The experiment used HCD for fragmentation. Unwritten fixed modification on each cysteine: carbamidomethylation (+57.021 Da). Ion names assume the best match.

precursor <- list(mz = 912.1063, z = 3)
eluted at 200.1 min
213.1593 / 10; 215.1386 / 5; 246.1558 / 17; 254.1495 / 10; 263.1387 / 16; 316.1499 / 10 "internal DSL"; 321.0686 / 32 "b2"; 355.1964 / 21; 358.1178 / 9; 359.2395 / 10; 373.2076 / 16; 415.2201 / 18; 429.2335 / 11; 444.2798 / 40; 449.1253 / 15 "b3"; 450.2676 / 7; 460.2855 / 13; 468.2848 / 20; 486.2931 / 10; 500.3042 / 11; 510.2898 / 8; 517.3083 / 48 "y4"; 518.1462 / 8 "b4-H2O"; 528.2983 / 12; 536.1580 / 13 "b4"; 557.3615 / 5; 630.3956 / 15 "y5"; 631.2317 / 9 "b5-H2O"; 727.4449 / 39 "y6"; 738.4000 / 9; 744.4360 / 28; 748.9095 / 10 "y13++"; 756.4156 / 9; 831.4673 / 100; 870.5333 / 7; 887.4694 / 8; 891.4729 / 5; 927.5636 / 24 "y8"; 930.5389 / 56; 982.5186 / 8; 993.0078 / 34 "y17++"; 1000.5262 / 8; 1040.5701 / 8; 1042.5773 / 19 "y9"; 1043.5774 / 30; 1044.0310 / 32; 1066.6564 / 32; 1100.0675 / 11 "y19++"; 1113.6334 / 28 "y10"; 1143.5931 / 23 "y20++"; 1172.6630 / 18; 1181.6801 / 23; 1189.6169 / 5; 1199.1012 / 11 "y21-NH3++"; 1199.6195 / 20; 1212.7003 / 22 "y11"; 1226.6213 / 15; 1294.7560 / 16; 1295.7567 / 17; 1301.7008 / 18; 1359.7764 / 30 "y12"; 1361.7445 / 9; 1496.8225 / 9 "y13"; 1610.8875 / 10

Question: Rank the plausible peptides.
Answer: {"CCQSITPDEFHFVADSLPLLTQR": "very strong, 99%"}
Another precursor seems to contribute: LVSDIIDPVALEIPLSK (2+), giving b2 213.1593, b4 415.2201, y4 444.2798, b5 528.2983, y5 557.3615, b7 756.4156, y8 870.5333, y10 1066.6564, y11 1181.6801, y12 1294.7560